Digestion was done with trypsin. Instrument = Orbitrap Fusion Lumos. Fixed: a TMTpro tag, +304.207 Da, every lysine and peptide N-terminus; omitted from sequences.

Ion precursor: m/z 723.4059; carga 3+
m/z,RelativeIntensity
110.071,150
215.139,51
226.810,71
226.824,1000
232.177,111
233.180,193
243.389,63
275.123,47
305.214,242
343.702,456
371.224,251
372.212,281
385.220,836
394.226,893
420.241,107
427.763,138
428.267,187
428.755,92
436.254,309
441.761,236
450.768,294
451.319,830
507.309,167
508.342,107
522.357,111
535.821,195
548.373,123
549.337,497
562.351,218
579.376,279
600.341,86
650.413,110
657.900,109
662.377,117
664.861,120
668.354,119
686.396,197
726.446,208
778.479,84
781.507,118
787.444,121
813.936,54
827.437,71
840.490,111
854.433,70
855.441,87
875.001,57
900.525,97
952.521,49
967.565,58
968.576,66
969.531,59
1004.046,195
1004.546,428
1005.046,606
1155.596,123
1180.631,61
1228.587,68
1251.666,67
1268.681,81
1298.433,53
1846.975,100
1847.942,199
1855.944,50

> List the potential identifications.
MIHTLLGEENFQK, probability 0.99

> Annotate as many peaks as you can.
b4^2 (394.226), b4-H2O^2 (385.220), y1 (451.319), b2 (549.337), b3^2 (343.702), b1 (436.254), b5^2 (450.768), y2 (579.376), cleaved tag (305.214), b5-H2O^2 (441.761), y2-NH3 (562.351), y3 (726.446), b3 (686.396), b7^2 (535.821), b6^2 (507.309), immonium H (110.071), y7 (1155.596), b4 (787.444), b9^2 (664.861), y4 (840.490), b5 (900.525), b8^2 (600.341), y8 (1268.681), y5 (969.531), TL internal (215.139)

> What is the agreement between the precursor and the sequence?
Calc. m/z 723.4058, error +0.1 ppm.

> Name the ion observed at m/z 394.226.
The signal at m/z 394.226 is annotated b4^2: the first 4 residues (MIHT), charge 2+.